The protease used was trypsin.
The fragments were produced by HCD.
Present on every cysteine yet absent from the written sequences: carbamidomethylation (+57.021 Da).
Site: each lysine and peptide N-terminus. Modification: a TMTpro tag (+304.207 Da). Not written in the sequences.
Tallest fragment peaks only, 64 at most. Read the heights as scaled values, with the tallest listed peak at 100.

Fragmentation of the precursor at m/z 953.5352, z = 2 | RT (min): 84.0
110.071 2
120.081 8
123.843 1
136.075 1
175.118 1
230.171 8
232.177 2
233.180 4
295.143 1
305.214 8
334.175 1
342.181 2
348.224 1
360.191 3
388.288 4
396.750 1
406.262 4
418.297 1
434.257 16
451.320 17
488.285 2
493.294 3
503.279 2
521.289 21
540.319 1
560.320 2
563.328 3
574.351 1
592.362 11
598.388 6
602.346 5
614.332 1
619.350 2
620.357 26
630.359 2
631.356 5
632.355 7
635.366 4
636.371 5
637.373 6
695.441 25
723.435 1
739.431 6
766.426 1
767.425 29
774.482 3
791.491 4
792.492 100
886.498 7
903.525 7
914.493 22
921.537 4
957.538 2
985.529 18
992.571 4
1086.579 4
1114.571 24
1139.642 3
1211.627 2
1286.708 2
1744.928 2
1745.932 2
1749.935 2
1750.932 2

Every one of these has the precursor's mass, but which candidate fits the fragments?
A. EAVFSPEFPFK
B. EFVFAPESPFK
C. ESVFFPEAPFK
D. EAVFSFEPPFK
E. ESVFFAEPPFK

E. Tally of matched b and y ions: 5 for A, 5 for B, 12 for C, 9 for D and 16 for E.

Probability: 0.99
Fragment assignments: 120.081 is imm F | 295.143 is internal FF | 305.214 is tag ion | 334.175 is internal SVF | 342.181 is internal PPF | 406.262 is a1 | 434.257 is b1 | 451.320 is y1 | 493.294 is a2 | 503.279 is b2-H2O | 521.289 is b2 | 592.362 is a3 | 598.388 is y2 | 602.346 is b3-H2O | 620.357 is b3 | 695.441 is y3 | 739.431 is a4 | 767.425 is b4 | 774.482 is y4-H2O | 792.492 is y4 | 886.498 is a5 | 903.525 is y5-H2O | 914.493 is b5 | 921.537 is y5 | 957.538 is a6 | 985.529 is b6 | 992.571 is y6 | 1086.579 is a7 | 1114.571 is b7 | 1139.642 is y7 | 1211.627 is b8 | 1286.708 is y8